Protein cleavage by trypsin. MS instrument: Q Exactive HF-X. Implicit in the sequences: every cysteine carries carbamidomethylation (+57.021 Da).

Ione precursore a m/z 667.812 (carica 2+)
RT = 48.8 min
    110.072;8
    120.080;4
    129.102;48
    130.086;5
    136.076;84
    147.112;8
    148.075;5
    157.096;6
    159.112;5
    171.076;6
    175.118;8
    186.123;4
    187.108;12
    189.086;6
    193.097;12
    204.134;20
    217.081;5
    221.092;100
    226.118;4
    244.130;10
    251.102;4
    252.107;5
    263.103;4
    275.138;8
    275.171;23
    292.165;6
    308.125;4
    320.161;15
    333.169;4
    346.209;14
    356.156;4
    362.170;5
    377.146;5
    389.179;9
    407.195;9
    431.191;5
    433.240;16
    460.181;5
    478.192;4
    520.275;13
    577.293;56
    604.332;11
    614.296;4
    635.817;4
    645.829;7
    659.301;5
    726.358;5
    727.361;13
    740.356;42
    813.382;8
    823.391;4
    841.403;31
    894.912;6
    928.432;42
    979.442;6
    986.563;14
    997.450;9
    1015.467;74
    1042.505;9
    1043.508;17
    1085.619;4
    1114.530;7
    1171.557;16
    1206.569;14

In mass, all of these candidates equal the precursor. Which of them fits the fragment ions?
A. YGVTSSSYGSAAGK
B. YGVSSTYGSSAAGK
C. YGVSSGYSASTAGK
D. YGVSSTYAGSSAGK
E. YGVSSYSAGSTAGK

The answer is B. Matched b and y ions per candidate: 11 for A, 16 for B, 11 for C, 13 for D and 12 for E.

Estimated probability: 99%
Matched peaks: y1 (147.112) | y2 (204.134) | y3 (275.171) | y4 (346.209) | y5 (433.240) | y6 (520.275) | y7 (577.293) | y8 (740.356) | y9 (841.403) | y10 (928.432) | y11 (1015.467) | y12 (1114.530) | y13 (1171.557) | b2 (221.092) | b3 (320.161) | b4 (407.195) | y1-H2O (129.102) | y1-NH3 (130.086) | y2-H2O (186.123) | y2-NH3 (187.108) | y8-NH3 2+ (362.170) | y9-H2O (823.391) | y11-H2O (997.450) | b4-H2O (389.179) | a2 (193.097) | a3 (292.165) | p-NH3 2+ (659.301) | internal GV (157.096) | internal ST-H2O (171.076) | internal ST (189.086) | internal GVS-H2O (226.118) | internal GVS (244.130) | internal YGS (308.125) | Imm-Y (136.076)